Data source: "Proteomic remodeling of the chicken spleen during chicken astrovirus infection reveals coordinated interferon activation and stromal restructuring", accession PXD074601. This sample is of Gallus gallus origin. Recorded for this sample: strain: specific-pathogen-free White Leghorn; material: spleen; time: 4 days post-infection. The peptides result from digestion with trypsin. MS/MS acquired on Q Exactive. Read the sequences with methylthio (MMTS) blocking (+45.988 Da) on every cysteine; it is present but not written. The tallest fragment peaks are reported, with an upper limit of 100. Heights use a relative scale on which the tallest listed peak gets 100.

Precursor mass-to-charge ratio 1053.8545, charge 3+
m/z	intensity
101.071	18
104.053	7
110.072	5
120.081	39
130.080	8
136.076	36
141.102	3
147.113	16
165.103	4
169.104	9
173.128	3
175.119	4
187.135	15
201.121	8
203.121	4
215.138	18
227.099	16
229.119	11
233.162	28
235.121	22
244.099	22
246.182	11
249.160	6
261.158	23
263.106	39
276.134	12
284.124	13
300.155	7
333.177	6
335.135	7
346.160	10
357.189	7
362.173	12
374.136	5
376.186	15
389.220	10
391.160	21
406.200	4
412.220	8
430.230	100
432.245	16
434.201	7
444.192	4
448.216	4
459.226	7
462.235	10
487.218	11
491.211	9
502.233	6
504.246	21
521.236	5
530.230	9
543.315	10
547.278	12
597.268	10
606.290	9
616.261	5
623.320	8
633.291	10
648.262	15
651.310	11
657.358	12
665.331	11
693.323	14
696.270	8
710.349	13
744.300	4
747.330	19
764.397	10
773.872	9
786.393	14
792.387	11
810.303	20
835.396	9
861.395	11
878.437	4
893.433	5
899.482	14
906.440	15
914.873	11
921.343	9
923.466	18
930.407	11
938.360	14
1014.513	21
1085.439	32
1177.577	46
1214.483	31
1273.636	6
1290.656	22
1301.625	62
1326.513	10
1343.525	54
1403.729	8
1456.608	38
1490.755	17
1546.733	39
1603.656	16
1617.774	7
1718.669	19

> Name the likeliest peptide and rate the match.
* VYGNYLVNPESGYNVSLLYDLENLPADK [high]

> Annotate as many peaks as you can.
136.076 is imm(Y); 147.113 is y1; 284.124 is PAD internal; 333.177 is y3; 335.135 is YGN internal; 412.220 is y4-H2O; 430.230 is y4; 434.201 is b4; 448.216 is GNYL internal; 543.315 is y5; 597.268 is b5; 648.262 is PESGYN internal; 657.358 is y6; 693.323 is b6-NH3; 710.349 is b6; 786.393 is y7; 792.387 is b7-NH3; 899.482 is y8; 906.440 is b8-NH3; 923.466 is b8; 1014.513 is y9; 1177.577 is y10; 1273.636 is y11-NH3; 1290.656 is y11; 1403.729 is y12; 1490.755 is y13
Likely co-fragmented peptide: LFQDFLEEFQNCDGEVK (2+), giving 246.182 is y2; 261.158 is b2; 389.220 is b3; 432.245 is y4; 504.246 is b4; 651.310 is b5; 696.270 is y6; 764.397 is b6; 1085.439 is y9; 1214.483 is y10; 1343.525 is y11; 1456.608 is y12